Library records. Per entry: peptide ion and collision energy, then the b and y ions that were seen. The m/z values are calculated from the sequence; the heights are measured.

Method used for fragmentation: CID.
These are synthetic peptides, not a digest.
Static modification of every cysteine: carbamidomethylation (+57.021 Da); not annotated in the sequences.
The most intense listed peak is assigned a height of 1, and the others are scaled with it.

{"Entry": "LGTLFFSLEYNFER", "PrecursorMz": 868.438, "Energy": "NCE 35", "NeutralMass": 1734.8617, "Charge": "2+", "Mz": [272.1605,304.1616,385.2445,451.2299,532.3130,565.2729,676.3195,679.3813,728.3362,766.4134,783.3854,857.3788,879.4974,970.4629,1008.5400,1057.4949,1171.6034,1204.5634,1285.6464,1351.6317,1432.7147,1464.7158,1561.7573,1565.7634], "rel": [0.03,0.06,0.05,0.15,0.12,0.44,0.02,0.18,0.70,0.09,0.07,0.73,0.03,0.51,0.19,1.00,0.13,0.99,0.06,0.49,0.07,0.03,0.08,0.01], "assignment": ["b3","y2","b4","y3","b5","y4","y10 2+","b6","y5","b7","y12 2+","y6","b8","y7","b9","y8","b10","y9","b11","y10","b12","y11","b13","y12"]}

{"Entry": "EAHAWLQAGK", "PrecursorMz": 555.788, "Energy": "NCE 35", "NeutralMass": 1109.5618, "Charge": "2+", "Mz": [258.6606,351.7003,354.6768,418.7061,454.2247,482.7354,516.3140,595.2623,702.3933,708.3464,773.4304,836.4050,907.4421,910.4894,964.4636,981.5265], "rel": [0.01,0.01,0.01,0.01,0.01,0.01,0.53,0.09,1.00,0.10,0.93,0.09,0.08,0.06,0.09,0.01], "assignment": ["y5 2+","y6 2+","b6 2+","b7 2+","b8 2+","b9 2+","y5","b5","y6","b6","y7","b7","b8","y8","b9","y9"]}

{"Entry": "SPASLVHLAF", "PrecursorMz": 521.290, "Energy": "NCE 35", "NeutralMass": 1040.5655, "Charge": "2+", "Mz": [166.0863,185.0921,237.1234,256.1292,343.1612,346.6899,350.2074,350.2130,403.2320,438.7505,456.2453,477.7740,487.2664,555.3137,586.3348,692.3726,699.4188,786.4509,805.4567,857.4880,876.4938,954.5407], "rel": [0.19,0.08,0.09,0.10,0.06,0.09,0.06,0.06,0.36,1.00,0.10,0.24,0.15,0.08,0.27,0.22,0.12,0.22,0.18,0.18,0.54,0.01], "assignment": ["y1","b2","y2","b3","b4","b7 2+","y3","y6 2+","b8 2+","b9 2+","b5","y9 2+","y4","b6","y5","b7","y6","y7","b8","y8","b9","y9"]}

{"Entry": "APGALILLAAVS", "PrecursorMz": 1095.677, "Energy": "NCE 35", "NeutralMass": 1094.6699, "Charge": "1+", "Mz": [347.1925,410.2398,460.2766,523.3239,573.3607,636.4079,686.4447,749.4920,799.5287,820.5291,870.5659,891.5662,927.5873,990.6346,1024.6401], "rel": [0.01,0.01,0.01,0.03,0.01,0.07,0.01,0.23,0.01,0.44,0.01,0.68,0.01,1.00,0.01], "assignment": ["y4","b5","y5","b6","y6","b7","y7","b8","y8","b9","y9","b10","y10","b11","y11"]}

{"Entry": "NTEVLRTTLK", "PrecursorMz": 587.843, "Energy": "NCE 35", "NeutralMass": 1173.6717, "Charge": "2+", "Mz": [216.0979,260.1969,345.1405,357.2007,361.2445,366.2423,415.7766,444.2089,458.2484,462.2922,480.2979,514.7904,530.8217,557.2930,618.3933,713.3940,731.4774,814.4418,830.5458,915.4894,959.5884,1028.5735,1060.6361], "rel": [0.20,0.14,0.44,0.11,0.11,0.01,0.15,0.28,0.09,0.25,0.30,0.10,0.87,0.48,0.37,0.33,0.73,0.18,0.75,0.40,0.26,1.00,0.02], "assignment": ["b2","y2","b3","b6 2+","y3","y6 2+","y7 2+","b4","b8 2+","y4","y8 2+","b9 2+","y9 2+","b5","y5","b6","y6","b7","y7","b8","y8","b9","y9"]}

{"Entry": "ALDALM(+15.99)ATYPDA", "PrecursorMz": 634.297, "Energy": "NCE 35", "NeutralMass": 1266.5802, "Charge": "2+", "Mz": [185.1284,205.0819,300.1554,302.1347,371.1925,465.1980,484.2766,566.2457,631.3120,637.2828,702.3491,784.3182,803.3968,897.4022,966.4601,968.4393,1063.5128,1083.4663,1178.5398], "rel": [0.03,0.03,0.09,0.77,0.10,0.63,0.20,0.26,0.01,0.01,0.17,0.26,0.60,0.10,1.00,0.08,0.05,0.02,0.02], "assignment": ["b2","y2","b3","y3","b4","y4","b5","y5","b6","y6","b7","y7","b8","y8","b9","y9","b10","y10","b11"]}

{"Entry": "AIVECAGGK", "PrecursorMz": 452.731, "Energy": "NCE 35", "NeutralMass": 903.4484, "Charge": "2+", "Mz": [147.1128,185.1284,204.1343,246.6154,261.1557,284.1969,311.1367,332.1928,360.6709,413.2395,417.2129,492.2235,573.2701,621.2661,644.3073,701.3287,720.3345,758.3502,833.4186], "rel": [0.01,0.27,0.02,0.01,0.03,0.09,0.01,0.02,0.34,0.04,0.02,0.10,0.01,0.29,0.02,0.02,1.00,0.01,0.01], "assignment": ["y1","b2","y2","y5 2+","y3","b3","y6 2+","y4","y7 2+","b4","y8 2+","y5","b5","y6","b6","b7","y7","b8","y8"]}

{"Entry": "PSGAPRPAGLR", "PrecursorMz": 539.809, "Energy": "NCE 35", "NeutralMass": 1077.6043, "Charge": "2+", "Mz": [175.1190,185.0921,242.1135,257.1608,288.2030,313.1506,332.1823,335.2114,345.2245,383.7378,396.2116,410.2034,416.2616,419.2563,447.7670,452.7536,491.2831,513.3143,566.3045,663.3573,669.4155,734.3944,766.4683,791.4158,837.5054,894.5268,904.4999,981.5588], "rel": [0.39,0.08,0.21,0.02,0.03,0.30,0.01,0.01,0.04,0.24,0.02,0.06,0.09,0.10,0.34,0.12,0.23,0.77,0.31,0.02,0.03,0.05,0.10,0.20,0.03,0.03,1.00,0.03], "assignment": ["y1","b2","b3","y5 2+","y2","b4","b7 2+","y6 2+","y3","y7 2+","b9 2+","b5","y4","y8 2+","y9 2+","b10 2+","y10 2+","y5","b6","b7","y6","b8","y7","b9","y8","y9","b10","y10"]}

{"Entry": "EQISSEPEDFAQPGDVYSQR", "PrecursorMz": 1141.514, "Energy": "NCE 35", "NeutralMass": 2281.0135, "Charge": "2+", "Mz": [371.1925,390.2096,458.2245,545.2566,553.2729,634.3069,652.3413,674.2991,756.3417,767.3682,771.3519,804.8681,824.3897,869.3893,900.3945,912.9054,921.4424,956.4214,1015.4214,1049.5011,1076.9927,1120.5382,1162.4899,1233.5270,1267.6066,1361.5856,1382.6335,1458.6383,1511.6761,1515.6598,1608.7289,1630.6868,1729.7551,1737.7715,1824.8035,1892.8185,1911.8356,1979.8505], "rel": [0.01,0.02,0.01,0.01,0.05,0.01,0.06,0.03,0.01,0.01,0.01,0.04,0.02,0.01,0.01,0.01,1.00,0.02,0.02,0.17,0.01,0.07,0.02,0.06,0.07,0.29,0.04,0.01,0.01,0.01,0.29,0.01,0.02,0.02,0.02,0.02,0.02,0.01], "assignment": ["b3","y3","b4","b5","y4","y11 2+","y5","b6","y13 2+","y6","b7","y14 2+","y7","y15 2+","b8","y16 2+","y8","y17 2+","b9","y9","y19 2+","y10","b10","b11","y11","b12","y12","b13","y13","b14","y14","b15","b16","y15","y16","b17","y17","b18"]}

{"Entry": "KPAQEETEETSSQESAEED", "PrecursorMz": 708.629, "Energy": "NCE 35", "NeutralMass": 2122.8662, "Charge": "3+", "Mz": [263.0874,342.1716,392.1300,392.6954,425.2507,457.2167,463.1671,550.1991,554.2933,572.2618,615.7779,679.2417,683.3359,723.3232,784.3835,807.3003,831.3605,866.8790,894.3323,913.4261,931.4003,981.3643,995.9216,1042.4688,1211.4546,1230.5485], "rel": [0.09,0.01,0.08,0.02,0.02,0.03,0.05,0.17,0.01,0.03,0.23,0.06,0.02,0.04,0.06,0.01,0.11,0.54,0.06,0.06,1.00,0.01,0.42,0.01,0.02,0.01], "assignment": ["y2","b6 2+","y3","b7 2+","b4","b8 2+","y4","y5","b5","b10 2+","b11 2+","y6","b6","b13 2+","b7","y7","b15 2+","b16 2+","y8","b8","b17 2+","y9","b18 2+","b9","y11","b11"]}

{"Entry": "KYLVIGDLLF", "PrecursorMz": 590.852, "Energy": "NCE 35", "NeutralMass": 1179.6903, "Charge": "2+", "Mz": [166.0863,279.1703,292.1656,309.2047,337.7154,392.2544,395.2289,405.2496,451.7709,504.3181,507.2813,508.3130,564.3028,617.4021,674.4236,677.3868,776.4553,789.4505,889.5393,902.5346,1015.6187,1052.6027], "rel": [0.03,0.15,0.02,0.01,0.01,0.03,0.01,0.08,0.16,0.53,0.05,0.45,0.29,0.67,0.04,0.41,0.10,0.14,0.02,0.64,1.00,0.01], "assignment": ["y1","y2","b2","b5 2+","b6 2+","y3","b7 2+","b3","b8 2+","b4","y4","b9 2+","y5","b5","b6","y6","y7","b7","y8","b8","b9","y9"]}

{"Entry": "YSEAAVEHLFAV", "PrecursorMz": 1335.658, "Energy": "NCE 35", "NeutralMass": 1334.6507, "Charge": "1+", "Mz": [380.1452,451.1823,522.2195,586.3348,621.2878,715.3774,750.3304,814.4457,885.4828,887.3893,956.5200,1000.4734,1085.5626,1147.5419,1172.5946,1218.5790], "rel": [0.01,0.01,0.01,0.09,0.04,0.05,0.04,0.01,0.03,0.24,0.03,0.82,0.02,0.84,0.01,1.00], "assignment": ["b3","b4","b5","y5","b6","y6","b7","y7","y8","b8","y9","b9","y10","b10","y11","b11"]}

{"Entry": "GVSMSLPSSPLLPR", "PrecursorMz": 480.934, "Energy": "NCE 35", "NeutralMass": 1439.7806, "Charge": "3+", "Mz": [136.5895,157.0972,175.1190,193.1315,244.1292,272.1717,298.2000,375.1697,385.2320,385.2558,433.7584,462.2017,490.3004,498.3398,533.8164,575.2858,595.3926,599.3367,642.8527,672.3385,682.4246,692.3868,759.3705,769.4567,846.4026,866.5094,1056.5394,1066.6255,1197.6660], "rel": [0.01,0.16,0.01,0.01,0.04,0.04,0.11,0.04,0.10,0.10,0.07,0.06,0.03,0.04,0.08,0.06,0.06,0.07,1.00,0.02,0.01,0.01,0.02,0.01,0.01,0.02,0.01,0.01,0.01], "assignment": ["y2 2+","b2","y1","y3 2+","b3","y2","y5 2+","b4","y7 2+","y3","y8 2+","b5","y9 2+","y4","y10 2+","b6","y5","y11 2+","y12 2+","b7","y6","y13 2+","b8","y7","b9","y8","b11","y10","y11"]}